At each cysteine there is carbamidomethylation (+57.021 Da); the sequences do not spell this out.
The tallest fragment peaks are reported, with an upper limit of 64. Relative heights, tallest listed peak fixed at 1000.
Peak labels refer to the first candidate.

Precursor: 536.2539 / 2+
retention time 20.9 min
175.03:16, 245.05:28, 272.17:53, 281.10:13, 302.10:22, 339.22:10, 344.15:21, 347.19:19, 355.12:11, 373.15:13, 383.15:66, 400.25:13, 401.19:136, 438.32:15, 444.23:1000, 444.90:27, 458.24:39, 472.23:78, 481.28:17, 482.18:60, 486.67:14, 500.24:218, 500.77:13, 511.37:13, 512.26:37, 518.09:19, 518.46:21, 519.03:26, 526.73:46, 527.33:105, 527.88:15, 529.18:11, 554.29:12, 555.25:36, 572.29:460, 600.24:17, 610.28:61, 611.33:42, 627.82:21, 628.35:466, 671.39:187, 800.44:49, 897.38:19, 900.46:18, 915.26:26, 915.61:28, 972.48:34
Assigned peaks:
y_3 +GDR	347.19
y_4 +P	444.23
y_5 +Q	572.29
y_6 +V	671.39
y_7 +E	800.44
y_8 2+ +D	458.24
y_9 +G	972.48
b_4	401.19
b_5 +V	500.24
b_6 +Q	628.35
y_5-NH3	555.25
b_4-H2O	383.15
b_5-H2O	482.18
b_6-H2O	610.28
a_5	472.23
p-H2O 2+	527.33
Candidates, best first:
* VGDEVQPGDR 0.99
Monoisotopic mass: 1070.4993 Da; Bond coverage: 7 of 9

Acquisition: The sample under study is from Prymnesium parvum. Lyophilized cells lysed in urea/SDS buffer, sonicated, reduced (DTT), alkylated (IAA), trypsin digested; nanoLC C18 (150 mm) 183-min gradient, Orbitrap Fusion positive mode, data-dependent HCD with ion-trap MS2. Experimental condition: strain: 12B1; material: lyophilized cell pellet; extract: tryptic peptides (urea/SDS lysate). The digestion used trypsin. Fragmentation was carried out by CID, with Orbitrap Fusion as the instrument. Fragment m/z values are accurate only to about 0.5.